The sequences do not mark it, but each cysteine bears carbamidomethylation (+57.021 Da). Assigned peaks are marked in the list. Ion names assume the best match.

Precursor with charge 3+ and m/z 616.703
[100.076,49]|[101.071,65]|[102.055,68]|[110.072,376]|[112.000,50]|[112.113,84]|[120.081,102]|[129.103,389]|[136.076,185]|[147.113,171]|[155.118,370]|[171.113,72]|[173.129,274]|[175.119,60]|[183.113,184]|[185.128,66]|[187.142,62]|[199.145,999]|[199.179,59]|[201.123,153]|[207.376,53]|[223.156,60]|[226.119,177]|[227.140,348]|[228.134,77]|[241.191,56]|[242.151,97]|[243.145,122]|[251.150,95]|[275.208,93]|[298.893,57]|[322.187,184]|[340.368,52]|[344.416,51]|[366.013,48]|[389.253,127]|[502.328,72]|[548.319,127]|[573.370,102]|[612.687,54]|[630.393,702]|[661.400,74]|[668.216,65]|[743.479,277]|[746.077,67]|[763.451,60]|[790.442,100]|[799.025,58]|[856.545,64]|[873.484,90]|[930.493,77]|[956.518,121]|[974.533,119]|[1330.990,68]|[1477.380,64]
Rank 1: unassigned
Neutral mass: 1847.087 Da

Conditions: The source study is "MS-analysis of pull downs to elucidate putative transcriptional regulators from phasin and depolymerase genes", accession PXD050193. The sample comes from Cupriavidus necator H16. Sample details: strain: Re2058/pCB113 (derived from H16); material: promoter pull-down eluate from crude protein extract; medium: mineral salts medium with canola oil and urea; treatment: promoter DNA pull-down. The protease used was trypsin. For these measurements the instrument was Q Exactive HF. Where isotope peaks gave a fragment's charge, it was converted to its singly charged m/z.